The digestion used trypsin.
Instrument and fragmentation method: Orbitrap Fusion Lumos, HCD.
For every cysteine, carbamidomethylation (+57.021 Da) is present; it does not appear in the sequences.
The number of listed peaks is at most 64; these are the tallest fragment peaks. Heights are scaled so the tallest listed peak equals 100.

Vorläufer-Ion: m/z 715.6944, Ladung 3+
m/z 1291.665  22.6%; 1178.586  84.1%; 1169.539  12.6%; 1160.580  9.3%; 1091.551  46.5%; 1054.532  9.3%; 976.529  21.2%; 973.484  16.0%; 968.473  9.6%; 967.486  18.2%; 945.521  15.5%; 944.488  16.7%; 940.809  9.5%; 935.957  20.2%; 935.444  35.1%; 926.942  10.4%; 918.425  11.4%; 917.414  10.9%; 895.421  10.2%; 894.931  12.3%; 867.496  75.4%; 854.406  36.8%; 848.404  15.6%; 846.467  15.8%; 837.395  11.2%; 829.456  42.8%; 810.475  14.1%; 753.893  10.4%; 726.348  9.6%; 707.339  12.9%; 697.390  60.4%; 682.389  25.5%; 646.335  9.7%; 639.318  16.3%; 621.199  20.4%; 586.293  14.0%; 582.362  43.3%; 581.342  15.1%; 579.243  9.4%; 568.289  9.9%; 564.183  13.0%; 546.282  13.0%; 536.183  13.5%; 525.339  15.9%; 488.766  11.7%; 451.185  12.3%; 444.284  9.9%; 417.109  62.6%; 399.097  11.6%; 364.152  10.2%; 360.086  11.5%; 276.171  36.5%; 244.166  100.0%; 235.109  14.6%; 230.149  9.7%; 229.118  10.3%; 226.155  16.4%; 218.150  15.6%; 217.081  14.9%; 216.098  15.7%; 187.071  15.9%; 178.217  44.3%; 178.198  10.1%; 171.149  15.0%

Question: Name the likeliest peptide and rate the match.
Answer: FKSEFSQLSN(deam)FFTHSLPK [99%]

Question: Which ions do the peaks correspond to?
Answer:
216.098 SQ internal
217.081 SE internal
226.155 y(2)-H2O
235.109 FS internal
244.166 y(2)
276.171 b(2)
364.152 SEF internal
444.284 y(4)
451.185 SEFS internal
488.766 y(8)++
546.282 y(9)++
581.342 y(5)
639.318 b(5)
646.335 y(11)++
682.389 y(6)
726.348 b(6)
753.893 y(13)++
829.456 y(7)
854.406 b(7)
894.931 b(15)++
926.942 y(16)-NH3++
935.444 y(16)++
967.486 b(8)
976.529 y(8)
1054.532 b(9)
1091.551 y(9)
1160.580 y(10)-H2O
1169.539 b(10)
1178.586 y(10)
1291.665 y(11)

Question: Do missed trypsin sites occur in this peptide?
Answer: Yes: after K2 (1 in all).